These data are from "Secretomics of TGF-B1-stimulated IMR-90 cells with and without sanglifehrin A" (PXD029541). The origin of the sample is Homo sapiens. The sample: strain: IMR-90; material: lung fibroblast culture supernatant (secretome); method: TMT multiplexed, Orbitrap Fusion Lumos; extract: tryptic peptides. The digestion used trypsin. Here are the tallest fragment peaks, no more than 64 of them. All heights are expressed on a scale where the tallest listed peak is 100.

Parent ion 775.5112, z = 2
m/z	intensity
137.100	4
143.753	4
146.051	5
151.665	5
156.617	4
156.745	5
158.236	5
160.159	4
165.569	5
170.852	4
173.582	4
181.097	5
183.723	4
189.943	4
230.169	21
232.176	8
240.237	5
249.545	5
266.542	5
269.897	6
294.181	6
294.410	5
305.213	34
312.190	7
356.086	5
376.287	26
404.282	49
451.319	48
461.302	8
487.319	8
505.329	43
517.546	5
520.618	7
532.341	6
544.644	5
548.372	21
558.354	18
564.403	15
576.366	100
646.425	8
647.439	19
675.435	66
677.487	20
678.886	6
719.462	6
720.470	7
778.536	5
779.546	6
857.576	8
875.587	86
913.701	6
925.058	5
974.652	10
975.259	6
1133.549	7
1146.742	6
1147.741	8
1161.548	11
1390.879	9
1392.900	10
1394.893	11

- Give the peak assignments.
  y1 at 451.32, y2 at 564.40, y3 at 677.49, y4 at 778.54, y5 at 875.59, y6 at 974.65, y8 at 1146.74, b1 at 404.28, b2 at 505.33, b3 at 576.37, b4 at 675.44, y5-H2O at 857.58, b2-H2O at 487.32, b3-H2O at 558.35, a1 at 376.29, a3 at 548.37, a4 at 647.44, int PTL-H2O at 294.18, int PTL at 312.19, intact tag at 305.21, y8 13C at 1147.74

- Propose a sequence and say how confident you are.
  (tmtpro)-VTAVPTLLK(tmtpro)
Chance of being right: 99%

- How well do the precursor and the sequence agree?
  Calculation gives m/z 775.5123, hence an error of -1.4 ppm.

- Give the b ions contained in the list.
  b1, b2, b3 and b4.